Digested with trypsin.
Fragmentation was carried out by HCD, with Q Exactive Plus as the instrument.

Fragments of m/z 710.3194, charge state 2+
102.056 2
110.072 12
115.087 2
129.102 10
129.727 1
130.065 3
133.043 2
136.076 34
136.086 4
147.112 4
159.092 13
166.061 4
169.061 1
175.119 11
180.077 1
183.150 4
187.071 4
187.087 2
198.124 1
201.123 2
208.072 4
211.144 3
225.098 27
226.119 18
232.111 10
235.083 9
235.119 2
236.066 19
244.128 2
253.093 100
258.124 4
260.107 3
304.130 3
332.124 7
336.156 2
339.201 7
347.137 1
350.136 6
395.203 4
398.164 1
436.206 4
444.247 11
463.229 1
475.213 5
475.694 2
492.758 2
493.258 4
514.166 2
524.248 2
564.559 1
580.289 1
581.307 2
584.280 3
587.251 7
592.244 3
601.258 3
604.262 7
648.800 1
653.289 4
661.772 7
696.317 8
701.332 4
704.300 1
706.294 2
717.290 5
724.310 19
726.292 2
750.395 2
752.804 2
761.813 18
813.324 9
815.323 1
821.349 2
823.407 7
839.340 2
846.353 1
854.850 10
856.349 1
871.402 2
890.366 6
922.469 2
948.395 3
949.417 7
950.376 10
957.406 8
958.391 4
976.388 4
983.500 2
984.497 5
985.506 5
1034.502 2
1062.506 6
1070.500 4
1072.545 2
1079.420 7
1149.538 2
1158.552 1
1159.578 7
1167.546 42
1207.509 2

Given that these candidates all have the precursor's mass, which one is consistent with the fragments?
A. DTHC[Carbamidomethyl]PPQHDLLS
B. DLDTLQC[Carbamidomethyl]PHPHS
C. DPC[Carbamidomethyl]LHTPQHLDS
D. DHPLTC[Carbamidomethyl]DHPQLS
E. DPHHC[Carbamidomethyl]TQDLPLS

Best fit: D

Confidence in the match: near certain
Fragment matches: 444.247 (y4), 581.307 (y5), 856.349 (y7), 957.406 (y8), 1070.500 (y9), 1167.546 (y10), 584.280 (y10²⁺), 253.093 (b2), 463.229 (b4), 724.310 (b6), 839.340 (b7), 976.388 (b8), 601.258 (b10²⁺), 201.123 (y2-H2O), 1149.538 (y10-H2O), 235.083 (b2-H2O), 706.294 (b6-H2O), 958.391 (b8-H2O), 592.244 (b10-H2O²⁺), 648.800 (b11-H2O²⁺), 225.098 (a2), 696.317 (a6), 948.395 (a8), 183.150 (internal-PL-CO), 198.124 (internal-PQ-CO), 211.144 (internal-PL), 226.119 (internal-PQ), 235.119 (internal-HP), 339.201 (internal-PQL), 587.251 (internal-PLTC[Carbamidomethyl]D), 110.072 (H immonium), 133.043 (C(cam) immonium)